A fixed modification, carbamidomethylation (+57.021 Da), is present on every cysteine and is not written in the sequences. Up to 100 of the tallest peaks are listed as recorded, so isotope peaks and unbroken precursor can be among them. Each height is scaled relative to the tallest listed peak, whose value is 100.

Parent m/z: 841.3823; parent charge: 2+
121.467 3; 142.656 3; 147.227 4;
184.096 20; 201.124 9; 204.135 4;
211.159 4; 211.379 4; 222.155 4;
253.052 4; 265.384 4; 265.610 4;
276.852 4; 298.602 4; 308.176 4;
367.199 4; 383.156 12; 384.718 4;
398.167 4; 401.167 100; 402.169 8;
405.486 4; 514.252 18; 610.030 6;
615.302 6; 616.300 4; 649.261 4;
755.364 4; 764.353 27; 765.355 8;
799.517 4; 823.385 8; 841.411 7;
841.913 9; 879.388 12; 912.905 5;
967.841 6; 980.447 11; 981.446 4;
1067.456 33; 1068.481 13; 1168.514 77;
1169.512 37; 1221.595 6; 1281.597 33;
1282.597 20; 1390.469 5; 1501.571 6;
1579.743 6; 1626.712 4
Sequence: DGK(succ)ITSTDPNADYGK 99%
Mods: succinylation on K3
Chemical formula: C70H108N18O30
Backbone bonds with an ion: 9 of 14
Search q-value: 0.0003
From protein: Citrate synthase, mitochondrial (CIT1, P00890)
Protein positions: 235-249
Species: Saccharomyces cerevisiae
Order not shown by the fragments: D1-G2, P9-D12, G14-K15
Explained peaks: 204.14 (y2+), 367.20 (y3+), 764.35 (y7+), 879.39 (y8+), 980.45 (y9+), 1067.46 (y10+), 1168.51 (y11+), 1281.60 (y12+), 755.36 (y13++), 401.17 (b3+), 514.25 (b4+), 615.30 (b5+), 383.16 (b3-H2O+), 398.17 (internal DPNA), 402.17 (b3+ isotope), 616.30 (b5+ isotope), 765.36 (y7+ isotope), 981.45 (y9+ isotope), 1169.51 (y11+ isotope), 1282.60 (y12+ isotope)

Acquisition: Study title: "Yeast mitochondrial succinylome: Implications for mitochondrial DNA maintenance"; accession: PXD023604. Sample species: Saccharomyces cerevisiae. Recorded for this sample: material: mitochondria (mitoplasts); genotype: wild type; extract: anti-succinyllysine enrichment. Protein digestion was performed with trypsin. The mass spectrometer used was LTQ Orbitrap Elite, with HCD as the fragmentation method.